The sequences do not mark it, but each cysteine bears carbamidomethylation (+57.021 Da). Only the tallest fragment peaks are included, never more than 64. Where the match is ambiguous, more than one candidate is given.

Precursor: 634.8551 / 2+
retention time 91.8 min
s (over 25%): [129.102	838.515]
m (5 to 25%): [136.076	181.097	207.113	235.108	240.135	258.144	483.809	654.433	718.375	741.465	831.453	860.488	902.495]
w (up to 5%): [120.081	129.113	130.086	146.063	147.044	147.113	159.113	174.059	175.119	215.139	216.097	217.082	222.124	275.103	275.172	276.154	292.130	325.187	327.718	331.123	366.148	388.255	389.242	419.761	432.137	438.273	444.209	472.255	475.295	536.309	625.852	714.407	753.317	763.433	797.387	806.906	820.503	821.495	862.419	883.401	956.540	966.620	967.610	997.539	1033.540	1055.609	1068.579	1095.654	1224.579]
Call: SLAHPNLFIEK, probability 0.90
Mods: none | Formula: C59H93N15O16 | Calculated monoisotopic mass: 1267.6925 Da | Error: +2.5 ppm | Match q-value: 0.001 | From protein: Serine/Arginine-related protein 53 (RSRC1, Q96IZ7) | Species: Homo sapiens | Specificity: one end was not made by the enzyme | Order not fixed by the main ion series: S1-L2, N6-L7
Ion assignments:
| m/z | ion |
|---|---|
| 147.113 | y1 |
| 276.154 | y2 |
| 389.242 | y3 |
| 536.309 | y4 |
| 763.433 | y6 |
| 860.488 | y7 |
| 997.539 | y8 |
| 1068.579 | y9 |
| 129.102 | y1-H2O |
| 130.086 | y1-NH3 |
| 258.144 | y2-H2O |
| 625.852 | precursor-H2O^2+ |
| 120.081 | imm. F |

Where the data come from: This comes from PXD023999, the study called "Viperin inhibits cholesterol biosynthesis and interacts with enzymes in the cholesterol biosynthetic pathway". The sample derives from Homo sapiens. Sample details: strain: HEK293T; material: cells; genotype: 3x-FLAG empty vector; treatment: anti-FLAG pull-down; extract: anti-FLAG immunoprecipitation. Digestion was done with trypsin. Data were collected with HCD fragmentation on Orbitrap Fusion.